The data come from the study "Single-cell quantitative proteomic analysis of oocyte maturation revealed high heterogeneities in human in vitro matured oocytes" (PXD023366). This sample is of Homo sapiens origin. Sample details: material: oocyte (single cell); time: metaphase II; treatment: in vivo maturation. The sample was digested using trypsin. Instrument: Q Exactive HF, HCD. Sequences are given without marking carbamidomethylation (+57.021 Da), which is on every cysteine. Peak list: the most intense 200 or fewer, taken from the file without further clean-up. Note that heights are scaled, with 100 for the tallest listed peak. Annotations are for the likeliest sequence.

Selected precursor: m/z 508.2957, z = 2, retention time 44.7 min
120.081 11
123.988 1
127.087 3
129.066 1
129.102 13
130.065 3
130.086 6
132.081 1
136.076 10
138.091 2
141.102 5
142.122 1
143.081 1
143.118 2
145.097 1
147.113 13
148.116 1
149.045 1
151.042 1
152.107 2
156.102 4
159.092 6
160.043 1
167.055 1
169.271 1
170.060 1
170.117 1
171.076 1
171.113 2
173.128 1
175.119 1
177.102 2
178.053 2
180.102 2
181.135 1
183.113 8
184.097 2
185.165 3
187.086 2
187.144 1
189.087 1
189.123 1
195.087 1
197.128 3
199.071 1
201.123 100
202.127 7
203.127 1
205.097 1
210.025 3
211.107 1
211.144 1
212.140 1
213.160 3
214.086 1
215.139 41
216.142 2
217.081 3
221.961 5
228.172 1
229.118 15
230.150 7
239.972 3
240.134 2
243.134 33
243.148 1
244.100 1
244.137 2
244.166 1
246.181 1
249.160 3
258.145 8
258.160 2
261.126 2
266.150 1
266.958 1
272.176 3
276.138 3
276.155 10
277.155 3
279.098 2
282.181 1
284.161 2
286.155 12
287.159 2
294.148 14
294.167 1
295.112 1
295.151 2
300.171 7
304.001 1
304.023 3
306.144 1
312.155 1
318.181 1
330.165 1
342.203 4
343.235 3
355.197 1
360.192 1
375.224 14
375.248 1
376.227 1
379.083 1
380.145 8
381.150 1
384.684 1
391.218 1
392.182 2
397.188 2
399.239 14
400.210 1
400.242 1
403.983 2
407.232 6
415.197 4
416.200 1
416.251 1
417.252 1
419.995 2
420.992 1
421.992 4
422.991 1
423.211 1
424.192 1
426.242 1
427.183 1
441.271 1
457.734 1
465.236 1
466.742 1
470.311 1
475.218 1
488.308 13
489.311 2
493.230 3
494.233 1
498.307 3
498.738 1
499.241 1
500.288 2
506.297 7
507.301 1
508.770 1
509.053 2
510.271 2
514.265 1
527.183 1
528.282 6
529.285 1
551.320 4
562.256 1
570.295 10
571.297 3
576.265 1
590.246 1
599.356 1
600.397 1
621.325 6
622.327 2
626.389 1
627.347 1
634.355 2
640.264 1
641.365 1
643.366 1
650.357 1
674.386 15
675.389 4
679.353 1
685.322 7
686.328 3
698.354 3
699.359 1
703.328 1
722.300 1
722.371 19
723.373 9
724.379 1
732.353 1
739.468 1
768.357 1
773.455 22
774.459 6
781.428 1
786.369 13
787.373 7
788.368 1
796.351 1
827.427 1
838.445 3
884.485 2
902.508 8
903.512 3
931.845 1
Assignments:
y_1	147.113
y_2	276.155
y_3	375.224
y_4	488.308
y_5	674.386
y_6	773.455
b_2	243.134
b_3	342.203
b_4	528.282
b_5	641.365
y_1-H2O	129.102
y_1-NH3	130.086
y_2-H2O	258.145
y_7-H2O	884.485
b_4-H2O	510.271
a_2	215.139
a_4	500.288
internal EVW-H2O	397.188
internal VWL	399.239
internal EVW	415.197
internal VWLV	498.307
W immonium	159.092
y_1 iso1	148.116
a_2 iso1	216.142
b_2 iso1	244.137
y_3 iso1	376.227
internal VWL iso1	400.242
internal EVW iso1	416.200
y_4 iso1	489.311
b_4 iso1	529.285
y_5 iso1	675.389
y_6 iso1	774.459
Best match: LEVWLVEK
Certainty: 99%
Modified residues: none; Chemical formula: C49H78N10O13; Explained intensity: 34%; Backbone bonds with an ion: 6 of 7; Protein's organism: Homo sapiens